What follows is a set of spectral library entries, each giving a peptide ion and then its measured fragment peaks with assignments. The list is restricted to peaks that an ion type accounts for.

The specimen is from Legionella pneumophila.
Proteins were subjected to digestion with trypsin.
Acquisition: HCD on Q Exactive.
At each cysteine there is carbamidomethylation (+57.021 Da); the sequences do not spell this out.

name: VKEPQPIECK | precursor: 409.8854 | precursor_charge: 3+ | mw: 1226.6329
mass,abundance,Ion
101.071,177,imm(Q)
129.102,732,y_1-H2O
147.113,193,y_1
211.144,113,b_2-NH3
228.171,203,b_2
307.143,521,y_2
323.665,250,y_5++
339.203,106,b_3-H2O
340.186,101,internal PIE
357.213,328,b_3
418.176,475,y_3-H2O
436.186,285,y_3
468.246,163,internal QPIE
483.256,135,internal KEPQ
549.271,292,y_4
646.324,999,y_5
757.356,117,y_6-NH3
$$$$
ID confidence: confident, 99%

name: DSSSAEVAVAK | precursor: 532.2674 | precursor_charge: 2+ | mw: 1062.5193
mass,abundance,Ion
129.102,116,y_1-H2O
130.087,92,y_1-NH3
147.113,158,y_1
175.071,999,a_2
185.056,160,b_2-H2O
201.087,80,internal AE
203.066,449,b_2
218.150,153,y_2
272.088,427,b_3-H2O
317.218,150,y_3
359.120,81,b_4-H2O
371.192,86,internal AEVA
388.256,257,y_4
487.325,369,y_5
616.367,616,y_6
687.404,533,y_7
774.436,458,y_8
861.468,443,y_9
$$$$
ID confidence: confident, 99%

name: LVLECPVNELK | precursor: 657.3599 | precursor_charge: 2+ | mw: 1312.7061
mass,abundance,Ion
129.102,75,y_1-H2O
133.043,121,imm(C(cam))
147.113,91,y_1
185.165,999,a_2
213.160,798,b_2
215.139,185,internal LE-CO
243.134,224,internal LE
260.197,75,y_2
326.244,94,b_3
403.164,106,internal LEC
430.221,120,y_7++
440.214,87,internal PVNE
503.283,177,y_4
699.404,611,y_6
842.408,61,y_7-NH3
859.435,445,y_7
970.467,84,y_8-H2O
988.477,338,y_8
1101.561,540,y_9
$$$$
ID confidence: confident, 99%

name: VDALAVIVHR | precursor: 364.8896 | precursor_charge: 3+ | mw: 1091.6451
mass,abundance,Ion
110.072,253,imm(H)
143.118,293,internal AV-CO
157.134,567,internal AL-CO
159.076,214,internal DA-CO
171.113,63,internal AV
175.119,504,y_1
185.129,420,internal AL
187.071,379,internal DA
187.108,290,a_2
215.103,390,b_2
237.135,60,internal VH
256.166,218,internal ALA
286.140,201,b_3
300.155,371,internal DAL
312.178,260,y_2
371.192,354,internal DALA
411.246,697,y_3
470.261,108,b_5
524.331,977,y_4
623.399,747,y_5
694.437,999,y_6
807.519,123,y_7
$$$$
ID confidence: confident, 99%

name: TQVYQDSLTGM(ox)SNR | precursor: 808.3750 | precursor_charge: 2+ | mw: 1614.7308
mass,abundance,Ion
101.071,49,imm(Q)
136.076,57,imm(Y)
175.119,15,y_1
202.119,30,a_2
212.103,37,b_2-H2O
213.087,18,b_2-NH3
230.114,999,b_2
235.144,40,internal VY-CO
263.139,41,internal VY
289.162,15,y_2
292.129,38,internal YQ
312.155,43,b_3-NH3
329.182,350,b_3
376.194,64,y_3
391.198,34,internal QVY
492.245,34,b_4
516.252,49,y_5-CH4SO
523.229,38,y_4
580.250,135,y_5
617.299,56,y_6-CH4SO
681.299,177,y_6
794.383,50,y_7
817.416,61,y_8-CH4SO
881.414,151,y_8
932.443,120,y_9-CH4SO
996.442,189,y_9
1060.504,102,y_10-CH4SO
1107.477,19,y_10-NH3
1124.500,180,y_10
1223.566,172,y_11-CH4SO
1287.565,251,y_11
1322.635,93,y_12-CH4SO
1386.632,97,y_12
$$$$
ID confidence: confident, 99%